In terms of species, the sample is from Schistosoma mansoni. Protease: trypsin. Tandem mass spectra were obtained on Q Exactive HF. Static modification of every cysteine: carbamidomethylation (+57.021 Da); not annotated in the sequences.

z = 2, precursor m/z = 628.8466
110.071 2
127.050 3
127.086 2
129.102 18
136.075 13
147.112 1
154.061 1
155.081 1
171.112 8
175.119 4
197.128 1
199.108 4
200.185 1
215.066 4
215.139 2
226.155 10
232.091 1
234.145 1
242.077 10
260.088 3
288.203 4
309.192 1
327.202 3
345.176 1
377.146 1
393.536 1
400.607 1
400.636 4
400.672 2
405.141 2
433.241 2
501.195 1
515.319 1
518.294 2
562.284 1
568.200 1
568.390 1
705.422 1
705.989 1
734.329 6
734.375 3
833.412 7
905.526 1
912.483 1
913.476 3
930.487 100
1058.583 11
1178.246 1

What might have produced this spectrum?
TPKPVSETELR
Posterior probability: 0.99
Close rivals: nothing close

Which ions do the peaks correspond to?
a2 171.112, y1 175.119, internal PV 197.128, b2 199.108, internal PK 226.155, y2 288.203, b3-H2O 309.192, b3 327.202, y4 518.294, y8-H2O 912.483, y8 930.487, y9 1058.583